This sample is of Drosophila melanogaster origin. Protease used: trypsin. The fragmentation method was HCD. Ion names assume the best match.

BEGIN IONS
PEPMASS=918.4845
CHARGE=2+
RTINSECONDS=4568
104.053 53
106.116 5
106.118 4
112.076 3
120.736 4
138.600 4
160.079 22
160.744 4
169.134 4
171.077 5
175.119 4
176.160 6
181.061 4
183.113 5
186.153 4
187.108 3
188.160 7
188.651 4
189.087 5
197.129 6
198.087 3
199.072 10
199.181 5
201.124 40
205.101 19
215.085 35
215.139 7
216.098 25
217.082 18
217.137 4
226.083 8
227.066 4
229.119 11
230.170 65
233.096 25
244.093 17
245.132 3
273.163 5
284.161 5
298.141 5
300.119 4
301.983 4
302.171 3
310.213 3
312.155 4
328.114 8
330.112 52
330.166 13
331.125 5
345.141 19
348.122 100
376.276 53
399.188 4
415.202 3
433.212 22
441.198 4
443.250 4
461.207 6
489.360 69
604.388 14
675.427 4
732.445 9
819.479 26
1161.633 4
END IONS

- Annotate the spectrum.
  348.12  b(3)
489.36  y(2)
230.17  intact tag
376.28  y(1)
104.05  immonium M
330.11  b(3)-H2O
201.12  DI-CO internal
215.09  b(2)-H2O
819.48  y(6)
233.10  b(2)
216.10  TN internal
433.21  a(4)
345.14  TNE internal
205.10  a(2)
217.08  TD internal
244.09  NE internal
604.39  y(3)
330.17  TDI internal
229.12  DI internal
199.07  TD-H2O internal
732.45  y(5)
226.08  NE-H2O internal
215.14  IT internal
461.21  b(4)
197.13  IT-H2O internal
189.09  TD-CO internal
331.13  SGAD internal
1161.63  y(9)
312.16  TDI-H2O internal
443.25  TDII internal
675.43  y(4)
187.11  VS internal
198.09  TN-H2O internal

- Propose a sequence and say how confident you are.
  {"MTDIITNEVSGADLK(tmt)": 0.99}

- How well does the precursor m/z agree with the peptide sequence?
  The m/z should be 918.4847 in theory, so the error is -0.3 ppm.

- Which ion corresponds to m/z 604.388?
  That's y(3) at m/z 604.388, in other words the last 3 residues (DLK), charge 1+.

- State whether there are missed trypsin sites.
  Zero missed sites.

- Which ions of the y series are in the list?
  y1, y2, y3, y4, y5, y6 and y9.